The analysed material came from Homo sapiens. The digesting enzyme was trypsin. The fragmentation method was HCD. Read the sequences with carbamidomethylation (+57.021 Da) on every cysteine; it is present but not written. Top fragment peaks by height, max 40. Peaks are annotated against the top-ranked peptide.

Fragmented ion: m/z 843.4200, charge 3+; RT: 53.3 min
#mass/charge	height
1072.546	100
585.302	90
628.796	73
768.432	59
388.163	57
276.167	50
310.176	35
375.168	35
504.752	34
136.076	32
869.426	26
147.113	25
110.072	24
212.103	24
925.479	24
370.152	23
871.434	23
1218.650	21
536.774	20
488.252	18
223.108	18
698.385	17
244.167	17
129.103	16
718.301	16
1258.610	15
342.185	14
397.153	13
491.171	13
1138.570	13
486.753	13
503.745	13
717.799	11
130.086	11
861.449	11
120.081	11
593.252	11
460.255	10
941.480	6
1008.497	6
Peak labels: 276.167 = y2 | 488.252 = y4 | 698.385 = y6 | 861.449 = y7 | 1072.546 = y9 | 536.774 = y9^2 | 941.480 = b8 | 375.168 = internal PNY | 585.302 = internal PNYLP | 136.076 = Y immonium
Suggested sequence: M(+15.99)PIINNLEWETVPNYLPPDTR
Confidence: strong, 90%
Molecular formula: C114H174N28O35S | Theoretical neutral mass: 2527.2417 Da | Protein: rRNA methyltransferase 3, mitochondrial (MRM3, Q9HC36) | Protein positions: 263-283 | Order not fixed by the main ion series: M1-E8, W9-V12, P13-N14, L16-P17, P18-D19, T20-R21